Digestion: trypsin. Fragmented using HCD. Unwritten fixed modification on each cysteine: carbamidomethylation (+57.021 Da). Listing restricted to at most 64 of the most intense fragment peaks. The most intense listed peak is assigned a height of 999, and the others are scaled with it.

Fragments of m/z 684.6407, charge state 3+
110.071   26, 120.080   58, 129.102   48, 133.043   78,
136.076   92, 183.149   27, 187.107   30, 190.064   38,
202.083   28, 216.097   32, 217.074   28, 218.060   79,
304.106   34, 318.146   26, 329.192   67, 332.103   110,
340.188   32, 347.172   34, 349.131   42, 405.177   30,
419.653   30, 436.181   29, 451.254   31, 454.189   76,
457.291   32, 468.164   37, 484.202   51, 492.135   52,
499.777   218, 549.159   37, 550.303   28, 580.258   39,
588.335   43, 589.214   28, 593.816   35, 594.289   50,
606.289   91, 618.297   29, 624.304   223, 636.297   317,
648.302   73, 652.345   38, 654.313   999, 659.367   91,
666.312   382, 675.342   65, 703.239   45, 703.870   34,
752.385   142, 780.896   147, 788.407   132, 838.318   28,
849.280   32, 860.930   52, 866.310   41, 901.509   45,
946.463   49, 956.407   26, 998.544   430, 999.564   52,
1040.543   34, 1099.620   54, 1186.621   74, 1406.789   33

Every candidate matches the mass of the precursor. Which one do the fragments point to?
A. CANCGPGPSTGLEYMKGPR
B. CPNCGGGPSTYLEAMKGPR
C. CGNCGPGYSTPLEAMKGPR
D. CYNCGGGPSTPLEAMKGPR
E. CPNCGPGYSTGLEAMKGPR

C: CGNCGPGYSTPLEAMKGPR.

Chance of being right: 0.99
Interpreted peaks:
329.192,y_3
457.291,y_4
588.335,y_5
659.367,y_6
788.407,y_7
901.509,y_8
451.254,y_8²⁺
998.544,y_9
499.777,y_9²⁺
550.303,y_10²⁺
1186.621,y_11
593.816,y_11²⁺
675.342,y_12²⁺
703.870,y_13²⁺
752.385,y_14²⁺
780.896,y_15²⁺
218.060,b_2
332.103,b_3
492.135,b_4
549.159,b_5
703.239,b_7
849.280,b_8-NH3
133.043,a_1
190.064,a_2
304.106,a_3
318.146,internal PGY
340.188,internal PLE
405.177,internal PGYS
136.076,imm(Y)